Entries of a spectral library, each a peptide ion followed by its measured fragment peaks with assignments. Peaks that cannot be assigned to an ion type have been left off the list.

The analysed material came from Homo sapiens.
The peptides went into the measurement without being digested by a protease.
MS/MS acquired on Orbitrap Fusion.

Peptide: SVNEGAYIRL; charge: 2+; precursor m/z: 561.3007
• 935.494 → 100 "y8",
• 692.409 → 79 "y6",
• 159.112 → 54 "a2",
• 918.472 → 20 "y8-NH3",
• 564.350 → 18 "y4",
• 821.451 → 17 "y7",
• 635.387 → 12 "y5",
• 187.107 → 12 "b2",
• 401.287 → 9 "y3",
• 136.076 → 8 "immonium Y",
• 244.093 → 8 "int(NE)",
• 216.098 → 7 "int(NE-CO)",
• 132.102 → 5 "y1",
• 301.149 → 5 "b3",
• 288.203 → 4 "y2",
• 270.193 → 4 "y2-H2O",
• 226.081 → 4 "int(NE-H2O)",
• 129.066 → 3 "int(GA)"
Certainty: high